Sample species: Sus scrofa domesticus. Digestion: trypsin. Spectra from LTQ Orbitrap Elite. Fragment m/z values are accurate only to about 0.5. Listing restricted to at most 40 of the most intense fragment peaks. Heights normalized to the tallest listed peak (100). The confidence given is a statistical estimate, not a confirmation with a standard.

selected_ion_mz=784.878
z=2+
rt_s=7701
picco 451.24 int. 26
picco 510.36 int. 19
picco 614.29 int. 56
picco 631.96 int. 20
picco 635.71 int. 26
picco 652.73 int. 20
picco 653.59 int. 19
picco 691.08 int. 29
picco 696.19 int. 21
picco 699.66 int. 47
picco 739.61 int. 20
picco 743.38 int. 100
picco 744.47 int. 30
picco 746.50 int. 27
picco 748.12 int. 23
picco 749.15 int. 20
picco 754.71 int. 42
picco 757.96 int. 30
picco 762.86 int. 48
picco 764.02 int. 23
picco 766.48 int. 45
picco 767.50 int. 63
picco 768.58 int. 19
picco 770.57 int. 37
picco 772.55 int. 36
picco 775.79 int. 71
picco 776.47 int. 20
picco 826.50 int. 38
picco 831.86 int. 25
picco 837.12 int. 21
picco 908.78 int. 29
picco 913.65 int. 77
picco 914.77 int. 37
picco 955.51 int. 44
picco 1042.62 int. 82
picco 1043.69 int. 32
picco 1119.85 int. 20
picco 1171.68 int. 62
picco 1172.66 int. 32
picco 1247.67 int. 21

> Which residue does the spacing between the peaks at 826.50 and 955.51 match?
Between the peaks lies a gap of 129.01, matching glutamate (E), for which the residue mass is 129.04.

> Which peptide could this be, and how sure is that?
1) AVNLEEGIEYEFR (confidence 0.90)

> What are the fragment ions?
- 451.24: y3+
- 614.29: y4+
- 743.38: y5+
- 913.65: y7+
- 1042.62: y8+
- 1171.68: y9+
- 826.50: b8+
- 955.51: b9+
- 1247.67: b11+
- 691.08: y11-H2O++
- 510.36: b5-NH3+
- 775.79: p-H2O++
- 744.47: y5+ isotope
- 914.77: y7+ isotope
- 1043.69: y8+ isotope
- 1172.66: y9+ isotope

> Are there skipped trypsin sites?
It has none.

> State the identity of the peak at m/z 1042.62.
Peak m/z 1042.62 -> y8+: the last 8 residues (EGIEYEFR), charge 1+.